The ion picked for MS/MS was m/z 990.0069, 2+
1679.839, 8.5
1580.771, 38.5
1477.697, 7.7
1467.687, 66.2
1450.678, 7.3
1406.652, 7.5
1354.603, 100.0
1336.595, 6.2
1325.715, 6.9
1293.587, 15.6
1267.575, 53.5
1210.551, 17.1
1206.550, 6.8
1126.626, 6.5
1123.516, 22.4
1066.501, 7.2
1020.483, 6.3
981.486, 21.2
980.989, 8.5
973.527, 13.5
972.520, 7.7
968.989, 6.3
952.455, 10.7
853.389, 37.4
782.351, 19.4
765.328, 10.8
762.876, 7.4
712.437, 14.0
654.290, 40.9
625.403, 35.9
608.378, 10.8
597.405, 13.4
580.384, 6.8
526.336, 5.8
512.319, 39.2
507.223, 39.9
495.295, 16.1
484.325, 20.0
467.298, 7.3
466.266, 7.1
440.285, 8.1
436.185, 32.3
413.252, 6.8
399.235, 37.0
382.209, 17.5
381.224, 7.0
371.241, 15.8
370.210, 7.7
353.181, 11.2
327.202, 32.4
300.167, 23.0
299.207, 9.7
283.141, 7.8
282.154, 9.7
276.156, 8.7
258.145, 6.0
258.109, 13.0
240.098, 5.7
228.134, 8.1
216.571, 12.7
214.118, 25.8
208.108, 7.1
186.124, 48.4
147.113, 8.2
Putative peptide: GKNVLLSGSGNVAQFAC[+57.0215]EK [near certain]
Chemical formula: C84H139N25O28S | Calculated mass: 1977.9942 Da | Mass error: +2.5 ppm | Share of listed intensity explained: 82% | Measured neutral mass: 1977.999 Da | Residues the ladder does not order: G1-K2
Peak assignments: y13 = 1354.603; y14 = 1467.687; y12 = 1267.575; b2 = 186.124; y5 = 654.290; y4 = 507.223; b5 = 512.319; y15 = 1580.771; y7 = 853.389; b4 = 399.235; b6 = 625.403; internal NVL = 327.202; y3 = 436.185; internal NV = 214.118; b3 = 300.167; y10 = 1123.516; prec-17(2+) = 981.486; a5 = 484.325; y6 = 782.351; b4-17 = 382.209; y11 = 1210.551; b5-17 = 495.295; a4 = 371.241; b7 = 712.437; a6 = 597.405; y6-17 = 765.328; b6-17 = 608.378; y8 = 952.455; b3-18 = 282.154; y2 = 276.156; y16 = 1679.839; y1 = 147.113; internal NVLL = 440.285; b3-17 = 283.141; y9 = 1066.501; b4-18 = 381.224; b14 = 1325.715; b12 = 1126.626; y13-18 = 1336.595; y2-18 = 258.145

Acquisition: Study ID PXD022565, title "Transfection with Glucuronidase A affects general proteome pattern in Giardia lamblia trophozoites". Sample organism: Giardia duodenalis assemblage B. Sample details: strain: WBC6; material: trophozoites; genotype: wild type (untransfected); medium: modified TYI-S-33. Proteolysis: trypsin. Peptides were fragmented with HCD and the spectra were recorded on Q Exactive HF.